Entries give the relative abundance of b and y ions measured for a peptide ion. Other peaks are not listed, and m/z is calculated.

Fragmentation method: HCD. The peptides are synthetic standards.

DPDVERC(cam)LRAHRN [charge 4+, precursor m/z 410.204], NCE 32
133.061	8	y1
213.087	6	b2
328.114	2	b3
361.530	11	y8+++
383.725	2	y6++
404.544	12	y9+++
426.221	6	y3
437.567	37	y10+++
450.551	1	b11+++
463.741	3	y7++
475.909	100	y11+++
497.258	5	y4
502.585	22	b12+++
508.260	36	y12+++

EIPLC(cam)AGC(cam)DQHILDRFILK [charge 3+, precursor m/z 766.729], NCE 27
147.113	5	y1
243.134	16	b2
260.197	5	y2
641.885	8	y10++
676.450	8	y5
779.414	3	y12++
807.925	29	y13++
843.443	39	y14++
904.561	8	y7
923.459	90	y15++
980.001	29	y16++
1017.646	3	y8
1028.527	100	y17++

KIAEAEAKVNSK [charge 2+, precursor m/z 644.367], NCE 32
147.113	14	y1
234.145	27	y2
242.186	14	b2
313.223	12	b3
348.188	27	y3
447.256	15	y4
523.777	20	y10++
575.351	11	y5
580.320	17	y11++
646.388	24	y6
775.431	24	y7
846.468	36	y8
975.511	23	y9
1046.548	100	y10
1159.632	29	y11